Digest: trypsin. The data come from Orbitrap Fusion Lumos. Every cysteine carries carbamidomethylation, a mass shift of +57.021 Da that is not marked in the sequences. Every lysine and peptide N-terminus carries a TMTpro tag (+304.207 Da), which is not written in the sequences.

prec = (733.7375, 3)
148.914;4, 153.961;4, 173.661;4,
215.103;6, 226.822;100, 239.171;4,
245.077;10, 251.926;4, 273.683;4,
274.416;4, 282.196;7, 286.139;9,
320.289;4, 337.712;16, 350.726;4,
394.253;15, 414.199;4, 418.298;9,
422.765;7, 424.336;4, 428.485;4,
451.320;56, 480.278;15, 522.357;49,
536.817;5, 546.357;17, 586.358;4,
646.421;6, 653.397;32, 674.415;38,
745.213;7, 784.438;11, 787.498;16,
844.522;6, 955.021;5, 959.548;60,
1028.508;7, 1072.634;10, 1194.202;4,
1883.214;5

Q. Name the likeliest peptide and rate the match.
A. LQQLGDIVDEMMAK - 0.99

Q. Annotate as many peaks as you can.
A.
  215.10 int VD
  245.08 int DE
  286.14 int LGD
  414.20 int QLGD
  418.30 b(1)
  451.32 y(1)
  522.36 y(2)
  546.36 b(2)
  646.42 a(3)
  653.40 y(3)
  674.42 b(3)
  784.44 y(4)
  787.50 b(4)
  844.52 b(5)
  959.55 b(6)
  1028.51 y(6)
  1072.63 b(7)

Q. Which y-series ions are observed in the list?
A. y1, y2, y3, y4 and y6.

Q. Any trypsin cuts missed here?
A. Missed sites: 0.

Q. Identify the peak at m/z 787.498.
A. m/z 787.498 is assigned as b(4), that is, the first 4 residues (LQQL), charge 1+.

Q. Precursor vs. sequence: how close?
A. -1.3 ppm, based on a calculated m/z of 733.7385.